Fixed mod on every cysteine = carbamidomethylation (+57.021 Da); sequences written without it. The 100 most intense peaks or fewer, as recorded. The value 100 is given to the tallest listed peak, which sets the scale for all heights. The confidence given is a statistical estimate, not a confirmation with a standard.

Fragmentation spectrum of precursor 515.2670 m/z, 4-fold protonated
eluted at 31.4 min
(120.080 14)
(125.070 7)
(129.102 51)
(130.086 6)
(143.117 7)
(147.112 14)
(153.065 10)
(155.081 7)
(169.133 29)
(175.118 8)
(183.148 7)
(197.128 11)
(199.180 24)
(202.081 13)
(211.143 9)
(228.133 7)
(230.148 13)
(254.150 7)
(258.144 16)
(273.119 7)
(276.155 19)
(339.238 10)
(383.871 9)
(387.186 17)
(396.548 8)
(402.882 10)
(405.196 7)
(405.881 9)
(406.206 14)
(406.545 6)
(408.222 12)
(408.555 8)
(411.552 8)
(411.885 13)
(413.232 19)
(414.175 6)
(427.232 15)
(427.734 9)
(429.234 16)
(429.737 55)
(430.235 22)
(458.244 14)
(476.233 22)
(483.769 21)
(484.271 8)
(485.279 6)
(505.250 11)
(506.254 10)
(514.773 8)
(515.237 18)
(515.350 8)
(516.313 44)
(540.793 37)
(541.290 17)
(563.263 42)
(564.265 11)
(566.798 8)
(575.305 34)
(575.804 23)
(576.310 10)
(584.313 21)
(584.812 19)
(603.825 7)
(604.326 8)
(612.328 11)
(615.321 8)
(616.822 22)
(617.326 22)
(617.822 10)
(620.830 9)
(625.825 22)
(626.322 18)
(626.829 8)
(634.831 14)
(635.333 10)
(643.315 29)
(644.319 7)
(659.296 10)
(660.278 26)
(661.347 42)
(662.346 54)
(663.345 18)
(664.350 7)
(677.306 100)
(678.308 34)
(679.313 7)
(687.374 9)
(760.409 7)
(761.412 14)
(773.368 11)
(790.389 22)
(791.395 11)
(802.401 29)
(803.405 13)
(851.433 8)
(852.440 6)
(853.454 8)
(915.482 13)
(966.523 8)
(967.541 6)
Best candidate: TKEFHPLLNSTLNSAEEK
Assignment confidence: 99%
Lower-ranked matches: none found
PTMs: none; Elemental formula: C90H144N24O31; Theoretical neutral mass: 2057.0429 Da; Intensity explained: 52%; Measured neutral mass: 2057.039 Da; Residues whose order the peaks leave open: T1-K2, E3-H5, P6-L7
Ion assignments:
147.112: y1
276.155: y2
405.196: y3
476.233: y4
563.263: y5
677.306: y6
790.389: y7
230.148: b2
643.315: b5
853.454: b7
427.232: b7(2+)
483.769: b8(2+)
540.793: b9(2+)
584.313: b10(2+)
634.831: b11(2+)
129.102: y1-H2O
130.086: y1-NH3
258.144: y2-H2O
387.186: y3-H2O
659.296: y6-H2O
660.278: y6-NH3
773.368: y7-NH3
575.305: b10-H2O(2+)
625.825: b11-H2O(2+)
615.321: a5
183.148: internal PL-CO
202.081: internal NS
211.143: internal PL
228.133: internal LN
273.119: internal NSA
414.175: internal EFH
120.080: Imm-F
427.734: b7(2+) M+1
484.271: b8(2+) M+1
541.290: b9(2+) M+1
564.265: y5 M+1
575.804: b10-H2O(2+) M+1
576.310: b10-H2O(2+) M+2
584.812: b10(2+) M+1
626.322: b11-H2O(2+) M+1
626.829: b11-H2O(2+) M+2
635.333: b11(2+) M+1
644.319: b5 M+1
678.308: y6 M+1
679.313: y6 M+2
791.395: y7 M+1

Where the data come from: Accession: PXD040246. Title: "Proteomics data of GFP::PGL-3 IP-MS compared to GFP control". Source organism: Caenorhabditis elegans. The sample: material: embryos; treatment: heat stress (26 °C); extract: GFP-Trap immunoprecipitation. Digestion enzyme: trypsin. Instrument = Orbitrap Exploris 480; fragmentation = HCD.